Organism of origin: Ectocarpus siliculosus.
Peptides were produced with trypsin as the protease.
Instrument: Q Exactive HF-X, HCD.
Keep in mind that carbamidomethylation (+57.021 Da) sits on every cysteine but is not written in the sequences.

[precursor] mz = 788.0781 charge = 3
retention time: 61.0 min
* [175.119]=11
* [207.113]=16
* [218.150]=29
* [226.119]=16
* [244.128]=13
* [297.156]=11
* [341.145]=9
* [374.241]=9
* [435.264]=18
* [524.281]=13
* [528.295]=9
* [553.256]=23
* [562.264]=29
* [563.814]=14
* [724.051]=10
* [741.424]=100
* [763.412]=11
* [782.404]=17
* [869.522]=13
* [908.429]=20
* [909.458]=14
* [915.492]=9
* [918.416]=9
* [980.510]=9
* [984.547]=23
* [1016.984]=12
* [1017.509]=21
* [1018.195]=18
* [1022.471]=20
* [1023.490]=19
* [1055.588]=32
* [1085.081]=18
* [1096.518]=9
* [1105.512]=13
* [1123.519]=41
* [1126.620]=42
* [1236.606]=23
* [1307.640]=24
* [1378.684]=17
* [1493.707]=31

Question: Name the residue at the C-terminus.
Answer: The residue is lysine (K).

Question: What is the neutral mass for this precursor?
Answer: It comes to 2361.212 Da, via (m/z − 1.00728) × 3.

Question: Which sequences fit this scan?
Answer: AYSLRDAMNTLAADKPQAAGVAK
P(correct): 0.99

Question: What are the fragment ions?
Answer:
m/z 741.424: y8+
m/z 1126.620: y12+
m/z 1123.519: b10+
m/z 1055.588: y11+
m/z 1493.707: b14+
m/z 562.264: b10++
m/z 218.150: y2+
m/z 1307.640: b12+
m/z 1236.606: b11+
m/z 984.547: y10+
m/z 553.256: b10-H2O++
m/z 908.429: b8+
m/z 1022.471: b9+
m/z 435.264: y9++
m/z 782.404: precursor-NH3+++
m/z 1378.684: b13+
m/z 226.119: PQ internal
m/z 207.113: a2+
m/z 563.814: y12++
m/z 1105.512: b10-H2O+
m/z 244.128: DK internal
m/z 869.522: y9+
m/z 524.281: PQAAGV internal
m/z 297.156: PQA internal
m/z 374.241: y4+
m/z 528.295: y11++

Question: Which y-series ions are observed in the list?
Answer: y2, y4, y8, y9, y10, y11 and y12.

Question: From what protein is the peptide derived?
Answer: Extrinsic protein in photosystem II (Esi_0099_0089, D8LUC2), residues 152 to 174.

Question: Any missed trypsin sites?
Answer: Number missed: 1, directly after R5.